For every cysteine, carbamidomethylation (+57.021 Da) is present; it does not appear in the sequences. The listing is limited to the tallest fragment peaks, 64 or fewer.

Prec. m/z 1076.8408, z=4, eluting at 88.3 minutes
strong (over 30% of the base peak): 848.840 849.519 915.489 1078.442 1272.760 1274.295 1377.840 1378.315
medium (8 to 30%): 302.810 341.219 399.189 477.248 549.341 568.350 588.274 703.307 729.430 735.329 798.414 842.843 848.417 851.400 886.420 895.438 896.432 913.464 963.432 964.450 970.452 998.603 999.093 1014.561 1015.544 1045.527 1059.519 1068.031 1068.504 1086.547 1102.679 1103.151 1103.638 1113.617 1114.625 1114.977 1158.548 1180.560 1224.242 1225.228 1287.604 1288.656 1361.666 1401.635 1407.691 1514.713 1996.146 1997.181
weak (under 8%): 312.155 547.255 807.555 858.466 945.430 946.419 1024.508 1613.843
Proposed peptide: [Acetyl]-LSSSFGNLDPFGTGQPLPPLQIPQQSAQHSIVLPLKKPPK
Posterior probability: 25%
Runners-up: something unlisted 75%
Measured neutral mass: 4303.334 Da
Peak identities:
| m/z | ion |
|---|---|
| 312.16 | b3-H2O |
| 341.22 | y3 |
| 399.19 | b4-H2O |
| 549.34 | int(PPLQI) |
| 588.27 | int(PFGTGQ) |
| 735.33 | b7 |
| 807.56 | y7 |
| 848.42 | b8 |
| 848.84 | y23+++ |
| 945.43 | b9-H2O |
| 946.42 | b9-NH3 |
| 963.43 | b9 |
| 998.60 | y18++ |
| 1114.63 | y31+++ |
| 1224.24 | y22++ |
| 1272.76 | y23++ |
| 1377.84 | y25++ |
| 1996.15 | y18 |

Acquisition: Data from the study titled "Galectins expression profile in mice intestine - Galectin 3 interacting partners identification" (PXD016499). Taxon: Mus musculus. Peptides were generated by digestion with trypsin. The spectra were recorded with HCD fragmentation.